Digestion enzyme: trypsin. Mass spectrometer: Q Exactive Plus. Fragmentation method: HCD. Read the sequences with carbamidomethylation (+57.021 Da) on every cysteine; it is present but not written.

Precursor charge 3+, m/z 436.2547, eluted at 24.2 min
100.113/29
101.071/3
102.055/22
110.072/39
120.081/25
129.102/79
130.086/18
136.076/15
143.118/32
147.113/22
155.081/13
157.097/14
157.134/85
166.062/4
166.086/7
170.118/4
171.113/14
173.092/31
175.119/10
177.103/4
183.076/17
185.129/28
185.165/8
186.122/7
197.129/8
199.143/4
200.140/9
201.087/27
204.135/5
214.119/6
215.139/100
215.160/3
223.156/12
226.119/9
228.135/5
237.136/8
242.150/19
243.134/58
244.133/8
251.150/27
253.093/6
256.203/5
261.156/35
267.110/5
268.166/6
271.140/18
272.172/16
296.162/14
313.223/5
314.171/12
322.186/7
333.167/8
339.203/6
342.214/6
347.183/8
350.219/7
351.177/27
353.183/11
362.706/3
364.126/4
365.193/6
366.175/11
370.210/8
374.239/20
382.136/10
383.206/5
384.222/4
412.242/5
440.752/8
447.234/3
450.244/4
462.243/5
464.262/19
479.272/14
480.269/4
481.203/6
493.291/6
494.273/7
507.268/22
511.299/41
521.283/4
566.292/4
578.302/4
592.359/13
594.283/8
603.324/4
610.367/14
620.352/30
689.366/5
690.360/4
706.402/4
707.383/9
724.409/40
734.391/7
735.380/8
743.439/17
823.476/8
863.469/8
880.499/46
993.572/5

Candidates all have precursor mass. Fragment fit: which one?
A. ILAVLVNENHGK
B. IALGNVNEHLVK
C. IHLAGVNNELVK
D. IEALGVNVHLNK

IEALGVNVHLNK, option D.

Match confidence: 99%
Fragment assignments: 215.139 (a(2)), 129.102 (y(1)-18), 243.134 (b(2)), 880.499 (y(8)), 511.299 (y(4)), 724.409 (y(6)), 110.072 (imm. H), 261.156 (y(2)), 351.177 (internal NVH), 147.113 (y(1)), 102.055 (imm. E), 374.239 (y(3)), 242.150 (internal ALG), 464.262 (internal NVHL), 271.140 (internal GVN), 130.086 (y(1)-17), 610.367 (y(5)), 296.162 (b(3)-18), 314.171 (b(3)), 707.383 (y(6)-17), 370.210 (internal GVNV), 863.469 (y(8)-17), 440.752 (y(8)^2), 823.476 (y(7)), 494.273 (y(4)-17), 350.219 (internal VHL), 493.291 (y(4)-18), 365.193 (internal HLN), 412.242 (y(7)^2), 384.222 (internal LGVN), 450.244 (internal VNVH), 362.706 (y(6)^2)